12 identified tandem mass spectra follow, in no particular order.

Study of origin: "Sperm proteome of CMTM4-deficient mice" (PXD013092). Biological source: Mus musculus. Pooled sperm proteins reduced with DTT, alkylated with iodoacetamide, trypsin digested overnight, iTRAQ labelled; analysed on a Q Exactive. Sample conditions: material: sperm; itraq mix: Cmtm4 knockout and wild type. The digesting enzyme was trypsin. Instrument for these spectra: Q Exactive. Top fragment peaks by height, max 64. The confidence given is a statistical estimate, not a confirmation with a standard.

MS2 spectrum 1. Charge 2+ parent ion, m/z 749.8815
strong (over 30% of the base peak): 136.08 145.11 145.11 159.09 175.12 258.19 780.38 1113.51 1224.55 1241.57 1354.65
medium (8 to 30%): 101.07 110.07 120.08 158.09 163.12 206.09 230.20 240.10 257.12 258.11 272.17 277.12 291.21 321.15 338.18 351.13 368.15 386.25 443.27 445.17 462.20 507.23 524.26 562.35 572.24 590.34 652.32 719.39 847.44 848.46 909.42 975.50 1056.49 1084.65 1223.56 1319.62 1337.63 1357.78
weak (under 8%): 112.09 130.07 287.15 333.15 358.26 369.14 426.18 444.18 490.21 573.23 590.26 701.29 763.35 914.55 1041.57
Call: [iTRAQ4plex]-LQGFEQQWYR
ID confidence: firm, 99%
Modifications: an iTRAQ 4-plex tag on the N-terminus | Monoisotopic mass: 1497.7486 Da | Error: -0.1 ppm | Share of listed intensity explained: 73% | From protein: Beta-glucuronidase (Gusb, P12265) | Neutral mass: 1497.748 Da
Explained peaks: 175.12 [y1]; 1113.51 [y8]; 145.11 [cleaved tag]; 1241.57 [y9]; 159.09 [immonium W]; 136.08 [immonium Y]; 1224.55 [y9-NH3]; 780.38 [y5]; 258.19 [b1]; 321.15 [y2-NH3]; 230.20 [a1]; 120.08 [immonium F]; 562.35 [a4]; 719.39 [b5]; 443.27 [b3]; 847.44 [b6]; 524.26 [y3]; 590.34 [b4]; 338.18 [y2]; 158.09 [y1-NH3]; 909.42 [y6]; 240.10 [internal-EQ-H2O]; 257.12 [internal-QQ]; 1056.49 [y7]; 652.32 [y4]; 975.50 [b7]; 507.23 [y3-NH3]; 1223.56 [y9-H2O]; 386.25 [b2]; 258.11 [internal-EQ]; 462.20 [internal-QGFE]; 101.07 [immonium Q]; 277.12 [internal-FE]; 572.24 [internal-EQQW]; 763.35 [y5-NH3]; 333.15 [internal-QGF]; 358.26 [a2]; 112.09 [immonium R-NH3]

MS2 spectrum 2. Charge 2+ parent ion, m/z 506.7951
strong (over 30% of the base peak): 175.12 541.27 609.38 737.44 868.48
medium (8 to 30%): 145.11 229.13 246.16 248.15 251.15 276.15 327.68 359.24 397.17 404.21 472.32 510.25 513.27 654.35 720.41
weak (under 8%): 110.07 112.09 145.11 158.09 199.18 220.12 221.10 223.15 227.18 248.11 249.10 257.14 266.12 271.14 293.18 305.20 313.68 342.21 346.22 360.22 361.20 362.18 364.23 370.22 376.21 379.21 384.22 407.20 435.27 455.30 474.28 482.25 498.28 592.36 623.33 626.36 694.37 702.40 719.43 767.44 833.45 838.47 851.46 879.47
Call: [iTRAQ4plex]-MQHLIAR
ID confidence: firm, 99%
Modifications: an iTRAQ 4-plex tag on the N-terminus | Monoisotopic mass: 1011.5770 Da | Error: -1.3 ppm | Share of listed intensity explained: 65% | From protein: Pyruvate kinase PKM (Pkm, P52480) | Neutral mass: 1011.576 Da
Explained peaks: 737.44 [y6]; 175.12 [y1]; 609.38 [y5]; 541.27 [b3]; 472.32 [y4]; 145.11 [cleaved tag]; 654.35 [b4]; 513.27 [a3]; 276.15 [b1]; 359.24 [y3]; 720.41 [y6-NH3]; 404.21 [b2]; 327.68 [b4++]; 251.15 [internal-HL]; 246.16 [y2]; 248.15 [a1]; 229.13 [y2-NH3]; 158.09 [y1-NH3]; 379.21 [internal-QHL]; 592.36 [y5-NH3]; 223.15 [internal-HL-CO]; 266.12 [internal-QH]; 626.36 [a4]; 110.07 [immonium H]; 364.23 [internal-HLI]; 767.44 [b5]; 498.28 [prec-NH3++]; 342.21 [y3-NH3]; 376.21 [a2]; 384.22 [b5++]; 435.27 [internal-HLIA]; 305.20 [y5++]; 112.09 [immonium R-NH3]; 199.18 [internal-LI-CO]; 838.47 [b6]; 227.18 [internal-LI]; 455.30 [y4-NH3]

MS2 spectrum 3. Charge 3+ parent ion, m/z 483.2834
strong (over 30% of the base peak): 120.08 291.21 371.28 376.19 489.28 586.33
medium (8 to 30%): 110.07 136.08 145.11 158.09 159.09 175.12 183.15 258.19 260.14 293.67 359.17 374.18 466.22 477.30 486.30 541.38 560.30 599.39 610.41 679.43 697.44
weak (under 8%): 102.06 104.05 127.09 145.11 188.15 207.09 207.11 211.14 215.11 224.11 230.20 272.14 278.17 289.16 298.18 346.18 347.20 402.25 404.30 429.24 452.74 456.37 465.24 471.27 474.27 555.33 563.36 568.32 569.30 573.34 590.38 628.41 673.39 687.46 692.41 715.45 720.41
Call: [iTRAQ4plex]-ILIGSSFPLSGGR
ID confidence: firm, 99%
Modifications: an iTRAQ 4-plex tag on the N-terminus | Monoisotopic mass: 1446.8316 Da | Error: -2.3 ppm | Share of listed intensity explained: 65% | From protein: Protein-arginine deiminase type-2 (Padi2, Q08642) | Neutral mass: 1446.828 Da
Explained peaks: 120.08 [immonium F]; 586.33 [y6]; 376.19 [y4]; 371.28 [b2]; 489.28 [y5]; 183.15 [internal-PL-CO]; 258.19 [b1]; 697.44 [b6-H2O]; 175.12 [y1]; 541.38 [b4]; 610.41 [b5-H2O]; 145.11 [cleaved tag]; 293.67 [y6++]; 158.09 [y1-NH3]; 359.17 [y4-NH3]; 211.14 [internal-PL]; 230.20 [a1]; 289.16 [y3]; 628.41 [b5]; 456.37 [a3]; 715.45 [b6]; 569.30 [y6-NH3]; 272.14 [y3-NH3]; 568.32 [y6-H2O]; 687.46 [a6]; 215.11 [y2-NH3]; 298.18 [internal-PLS]; 471.27 [y5-H2O]

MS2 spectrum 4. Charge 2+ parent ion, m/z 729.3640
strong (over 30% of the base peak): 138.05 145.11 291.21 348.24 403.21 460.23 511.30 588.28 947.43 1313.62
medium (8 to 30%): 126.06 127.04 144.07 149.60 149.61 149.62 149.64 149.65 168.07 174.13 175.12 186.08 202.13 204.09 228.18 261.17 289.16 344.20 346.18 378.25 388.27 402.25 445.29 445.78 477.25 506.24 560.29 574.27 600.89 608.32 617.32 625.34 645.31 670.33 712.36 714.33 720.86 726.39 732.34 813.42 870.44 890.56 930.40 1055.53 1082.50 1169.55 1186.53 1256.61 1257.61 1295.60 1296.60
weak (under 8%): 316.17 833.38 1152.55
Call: [iTRAQ4plex]-GSGGGQGSTNYGK[iTRAQ4plex]
ID confidence: firm, 99%
Modifications: an iTRAQ 4-plex tag on the N-terminus and an iTRAQ 4-plex tag on K13 | Monoisotopic mass: 1456.7150 Da | Error: -1.1 ppm | Share of listed intensity explained: 62% | From protein: Heterogeneous nuclear ribonucleoprotein A/B (Hnrnpab, Q99020) | Neutral mass: 1456.713 Da
Explained peaks: 348.24 [y2]; 291.21 [y1]; 511.30 [y3]; 588.28 [b6]; 145.11 [cleaved tag]; 947.43 [b10]; 403.21 [b4]; 460.23 [b5]; 202.13 [b1]; 625.34 [y4]; 870.44 [y7]; 346.18 [b3]; 726.39 [y5]; 560.29 [a6]; 174.13 [a1]; 720.86 [prec-NH3++]; 261.17 [a2]; 645.31 [b7]; 813.42 [y6]; 289.16 [b2]; 1169.55 [y11]; 714.33 [b8-H2O]; 732.34 [b8]; 1055.53 [y9]; 1257.61 [y12 M+1]; 930.40 [b10-NH3]; 608.32 [y4-NH3]; 1256.61 [y12]; 617.32 [a7]; 1152.55 [y11-NH3]; 833.38 [b9]

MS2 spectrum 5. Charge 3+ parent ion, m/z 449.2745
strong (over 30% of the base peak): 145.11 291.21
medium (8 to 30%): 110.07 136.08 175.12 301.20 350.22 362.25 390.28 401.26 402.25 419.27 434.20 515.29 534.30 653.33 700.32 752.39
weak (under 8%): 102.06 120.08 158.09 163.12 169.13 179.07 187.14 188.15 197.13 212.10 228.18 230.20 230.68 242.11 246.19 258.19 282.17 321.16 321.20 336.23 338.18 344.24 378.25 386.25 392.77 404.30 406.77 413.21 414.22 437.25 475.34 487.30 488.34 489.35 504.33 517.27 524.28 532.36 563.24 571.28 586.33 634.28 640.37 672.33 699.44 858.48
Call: [iTRAQ4plex]-AK[iTRAQ4plex]PNIPVYR
ID confidence: good, 90%
Modifications: an iTRAQ 4-plex tag on the N-terminus and an iTRAQ 4-plex tag on K2 | Monoisotopic mass: 1344.8121 Da | Error: -7.8 ppm | Share of listed intensity explained: 26% | From protein: N-acetylgalactosamine-6-sulfatase (Galns, Q571E4) | Neutral mass: 1344.802 Da
Explained peaks: 145.11 [cleaved tag]; 175.12 [y1]; 136.08 [immonium Y]; 350.22 [b4++]; 534.30 [y4]; 158.09 [y1-NH3]; 858.48 [y7]; 699.44 [b4]; 321.16 [y2-NH3]; 437.25 [y3]; 406.77 [b5++]; 488.34 [b2]; 517.27 [y4-NH3]; 338.18 [y2]; 188.15 [a1]

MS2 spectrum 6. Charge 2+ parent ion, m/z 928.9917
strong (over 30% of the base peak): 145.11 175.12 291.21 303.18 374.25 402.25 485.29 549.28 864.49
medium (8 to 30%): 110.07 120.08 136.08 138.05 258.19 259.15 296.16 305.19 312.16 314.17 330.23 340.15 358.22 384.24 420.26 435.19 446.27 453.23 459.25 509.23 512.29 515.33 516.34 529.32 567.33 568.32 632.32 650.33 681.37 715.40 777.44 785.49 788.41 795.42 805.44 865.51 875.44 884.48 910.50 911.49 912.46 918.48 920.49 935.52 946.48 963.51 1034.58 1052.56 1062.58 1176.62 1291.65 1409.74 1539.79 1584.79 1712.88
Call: [iTRAQ4plex]-LRDFESAVNNFEK[iTRAQ4plex]
ID confidence: firm, 99%
Modifications: an iTRAQ 4-plex tag on the N-terminus and an iTRAQ 4-plex tag on K13 | Monoisotopic mass: 1855.9672 Da | Error: +0.9 ppm | Share of listed intensity explained: 42% | From protein: Outer dynein arm-docking complex subunit 4 (Odad4, Q9D4B2) | Neutral mass: 1855.969 Da
Explained peaks: 402.25 [y2-H2O]; 291.21 [y1]; 145.11 [cleaved tag]; 512.29 [b3-NH3]; 567.33 [y3]; 420.26 [y2]; 120.08 [immonium F]; 1034.58 [a8]; 529.32 [b3]; 963.51 [b7]; 788.41 [b5-NH3]; 935.52 [a7]; 795.42 [y5]; 920.49 [prec-NH3++]; 681.37 [y4]; 805.44 [b5]; 1052.56 [y8]; 1176.62 [b9]; 258.19 [b1]; 777.44 [a5]; 875.44 [b6-NH3]; 1062.58 [b8]; 946.48 [b7-NH3]; 435.19 [internal-FESA]

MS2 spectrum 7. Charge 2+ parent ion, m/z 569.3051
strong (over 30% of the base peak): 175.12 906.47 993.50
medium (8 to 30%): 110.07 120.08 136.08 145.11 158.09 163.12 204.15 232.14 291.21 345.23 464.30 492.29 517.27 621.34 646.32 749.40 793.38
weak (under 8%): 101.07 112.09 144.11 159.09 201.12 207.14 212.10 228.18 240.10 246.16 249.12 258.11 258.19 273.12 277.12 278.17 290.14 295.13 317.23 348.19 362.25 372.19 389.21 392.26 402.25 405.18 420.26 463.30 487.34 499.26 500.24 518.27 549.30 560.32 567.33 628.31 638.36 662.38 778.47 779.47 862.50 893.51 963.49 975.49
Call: [iTRAQ4plex]-SLFEQVDR
ID confidence: firm, 99%
Modifications: an iTRAQ 4-plex tag on the N-terminus | Monoisotopic mass: 1136.5948 Da | Error: +0.8 ppm | Share of listed intensity explained: 57% | From protein: Dehydrogenase/reductase SDR family member 1 (Dhrs1, Q99L04) | Neutral mass: 1136.596 Da
Explained peaks: 175.12 [y1]; 906.47 [y7]; 793.38 [y6]; 145.11 [cleaved tag]; 232.14 [b1]; 517.27 [y4]; 621.34 [b4]; 646.32 [y5]; 345.23 [b2]; 749.40 [b5]; 120.08 [immonium F]; 492.29 [b3]; 464.30 [a3]; 158.09 [y1-NH3]; 204.15 [a1]; 273.12 [y2-NH3]; 405.18 [internal-FEQ]; 963.49 [b7]; 277.12 [internal-FE]; 317.23 [a2]; 290.14 [y2]; 258.11 [internal-EQ]; 101.07 [immonium Q]; 628.31 [y5-H2O]; 112.09 [immonium R-NH3]; 389.21 [y3]; 500.24 [y4-NH3]; 249.12 [internal-FE-CO]; 372.19 [y3-NH3]; 499.26 [y4-H2O]; 240.10 [internal-EQ-H2O]

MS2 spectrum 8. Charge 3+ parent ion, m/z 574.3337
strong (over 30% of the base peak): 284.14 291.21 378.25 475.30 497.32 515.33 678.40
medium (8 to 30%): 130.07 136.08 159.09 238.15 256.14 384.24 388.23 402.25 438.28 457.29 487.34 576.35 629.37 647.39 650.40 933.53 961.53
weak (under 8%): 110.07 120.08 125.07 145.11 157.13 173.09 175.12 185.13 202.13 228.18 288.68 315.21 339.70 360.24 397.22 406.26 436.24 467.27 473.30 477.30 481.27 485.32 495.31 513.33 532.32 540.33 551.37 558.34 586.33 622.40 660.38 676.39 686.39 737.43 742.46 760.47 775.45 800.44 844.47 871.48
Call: [iTRAQ4plex]-GLSLYPWIATPSK[iTRAQ4plex]
ID confidence: firm, 99%
Modifications: an iTRAQ 4-plex tag on the N-terminus and an iTRAQ 4-plex tag on K13 | Monoisotopic mass: 1719.9803 Da | Error: -0.6 ppm | Share of listed intensity explained: 85% | From protein: 4930432K09Rik protein (Prr27, Q3SYJ2) | Neutral mass: 1719.979 Da
Explained peaks: 678.40 [b5]; 475.30 [y3]; 515.33 [b4]; 291.21 [y1]; 497.32 [b4-H2O]; 378.25 [y2]; 284.14 [internal-PW]; 647.39 [y5]; 650.40 [a5]; 576.35 [y4]; 136.08 [immonium Y]; 402.25 [b3]; 256.14 [internal-PW-CO]; 961.53 [b7]; 487.34 [a4]; 238.15 [y3++]; 629.37 [y5-H2O]; 384.24 [b3-H2O]; 933.53 [a7]; 457.29 [y3-H2O]; 159.09 [immonium W]; 760.47 [y6]; 775.45 [b6]; 558.34 [y4-H2O]; 145.11 [cleaved tag]; 315.21 [b2]; 742.46 [y6-H2O]; 397.22 [internal-PWI]; 360.24 [y2-H2O]; 185.13 [internal-IA]; 202.13 [b1]; 173.09 [internal-AT]; 288.68 [y4++]; 157.13 [internal-IA-CO]; 660.38 [y10++]

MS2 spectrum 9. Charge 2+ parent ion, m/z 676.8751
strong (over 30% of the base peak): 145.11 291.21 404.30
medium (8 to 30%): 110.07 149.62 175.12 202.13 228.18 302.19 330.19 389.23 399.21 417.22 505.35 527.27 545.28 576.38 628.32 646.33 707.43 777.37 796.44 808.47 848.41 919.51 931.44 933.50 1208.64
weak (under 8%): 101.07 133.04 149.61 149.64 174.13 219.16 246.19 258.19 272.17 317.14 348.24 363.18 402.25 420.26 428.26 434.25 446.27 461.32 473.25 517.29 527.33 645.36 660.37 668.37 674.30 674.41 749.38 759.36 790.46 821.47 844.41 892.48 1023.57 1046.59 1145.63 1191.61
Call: [iTRAQ4plex]-GQSQTMATLK[iTRAQ4plex]
ID confidence: firm, 99%
Modifications: an iTRAQ 4-plex tag on the N-terminus and an iTRAQ 4-plex tag on K10 | Monoisotopic mass: 1351.7373 Da | Error: -1.2 ppm | Share of listed intensity explained: 65% | From protein: Protein canopy homolog 4 (Cnpy4, Q8BQ47) | Neutral mass: 1351.736 Da
Explained peaks: 291.21 [y1]; 145.11 [cleaved tag]; 404.30 [y2]; 505.35 [y3]; 576.38 [y4]; 545.28 [b4]; 628.32 [b5-H2O]; 202.13 [b1]; 330.19 [b2]; 707.43 [y5]; 417.22 [b3]; 808.47 [y6]; 646.33 [b5]; 848.41 [b7]; 399.21 [b3-H2O]; 302.19 [a2]; 389.23 [a3]; 527.27 [b4-H2O]; 777.37 [b6]; 931.44 [b8-H2O]; 919.51 [y7-NH3]; 1023.57 [y8]; 174.13 [a1]; 668.37 [prec-NH3++]; 517.29 [a4]; 790.46 [y6-H2O]; 317.14 [internal-SQT]; 759.36 [b6-H2O]; 101.07 [immonium Q]

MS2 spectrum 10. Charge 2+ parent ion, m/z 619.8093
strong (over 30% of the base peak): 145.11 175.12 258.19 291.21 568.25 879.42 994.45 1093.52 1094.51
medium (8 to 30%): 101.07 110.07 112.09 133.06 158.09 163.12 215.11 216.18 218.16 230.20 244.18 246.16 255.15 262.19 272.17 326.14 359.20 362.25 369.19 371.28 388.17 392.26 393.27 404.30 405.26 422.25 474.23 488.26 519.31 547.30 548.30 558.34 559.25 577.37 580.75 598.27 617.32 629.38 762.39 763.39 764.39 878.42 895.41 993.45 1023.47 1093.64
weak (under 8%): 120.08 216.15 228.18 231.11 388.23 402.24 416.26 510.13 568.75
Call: [iTRAQ4plex]-AQC[Carbamidomethyl]IQSMTR
ID confidence: good, 90%
Modifications: an iTRAQ 4-plex tag on the N-terminus and carbamidomethylation on C3 | Monoisotopic mass: 1237.6029 Da | Error: +0.9 ppm | Share of listed intensity explained: 20% | From protein: Septin-4 (Septin4, P28661) | Neutral mass: 1237.604 Da
Explained peaks: 145.11 [cleaved tag]; 175.12 [y1]; 158.09 [y1-NH3]; 1023.47 [y8]; 895.41 [y7]; 101.07 [immonium Q]; 112.09 [immonium R-NH3]; 617.32 [b4]; 216.15 [b1]

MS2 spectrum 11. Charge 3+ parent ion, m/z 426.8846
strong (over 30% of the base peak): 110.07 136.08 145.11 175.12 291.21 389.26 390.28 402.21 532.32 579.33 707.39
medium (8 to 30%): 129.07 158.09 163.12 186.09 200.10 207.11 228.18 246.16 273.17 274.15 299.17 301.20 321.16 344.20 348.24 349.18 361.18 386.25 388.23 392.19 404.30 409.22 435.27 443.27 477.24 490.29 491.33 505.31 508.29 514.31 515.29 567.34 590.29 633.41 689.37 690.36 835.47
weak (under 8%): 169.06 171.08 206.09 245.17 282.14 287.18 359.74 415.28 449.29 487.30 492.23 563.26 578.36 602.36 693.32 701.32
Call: [iTRAQ4plex]-EQIASEQSSR
ID confidence: firm, 99%
Modifications: an iTRAQ 4-plex tag on the N-terminus | Monoisotopic mass: 1277.6333 Da | Error: -1.1 ppm | Share of listed intensity explained: 22% | From protein: Saccharopine dehydrogenase-like oxidoreductase (Sccpdh, Q8R127) | Neutral mass: 1277.632 Da
Explained peaks: 175.12 [y1]; 145.11 [cleaved tag]; 402.21 [b2]; 158.09 [y1-NH3]; 274.15 [b1]; 515.29 [b3]; 246.16 [a1]; 477.24 [y4]; 349.18 [y3]; 487.30 [a3]; 693.32 [y6]

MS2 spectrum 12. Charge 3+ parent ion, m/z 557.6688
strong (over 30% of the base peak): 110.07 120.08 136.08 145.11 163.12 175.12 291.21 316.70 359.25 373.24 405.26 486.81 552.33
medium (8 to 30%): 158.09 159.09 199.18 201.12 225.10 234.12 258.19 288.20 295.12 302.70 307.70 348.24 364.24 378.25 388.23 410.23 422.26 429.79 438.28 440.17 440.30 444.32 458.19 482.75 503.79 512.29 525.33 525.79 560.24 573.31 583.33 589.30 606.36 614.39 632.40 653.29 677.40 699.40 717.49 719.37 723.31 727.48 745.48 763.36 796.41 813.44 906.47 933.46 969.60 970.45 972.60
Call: [iTRAQ4plex]-K[iTRAQ4plex]QSLINFFNK[iTRAQ4plex]
ID confidence: firm, 99%
Modifications: an iTRAQ 4-plex tag on the N-terminus, an iTRAQ 4-plex tag on K1 and an iTRAQ 4-plex tag on K10 | Monoisotopic mass: 1669.9881 Da | Error: -2.1 ppm | Share of listed intensity explained: 45% | From protein: Coiled-coil domain-containing protein 40 (Ccdc40, Q8BI79) | Neutral mass: 1669.985 Da
Explained peaks: 291.21 [y1]; 120.08 [immonium F]; 316.70 [b3++]; 145.11 [cleaved tag]; 405.26 [y2]; 552.33 [y3]; 486.81 [b6++]; 373.24 [b4++]; 307.70 [b3-H2O++]; 699.40 [y4]; 813.44 [y5]; 364.24 [b4-H2O++]; 745.48 [b4]; 632.40 [b3]; 388.23 [y2-NH3]; 429.79 [b5++]; 796.41 [y5-NH3]; 717.49 [a4]; 614.39 [b3-H2O]; 727.48 [b4-H2O]; 972.60 [b6]; 201.12 [internal-SL]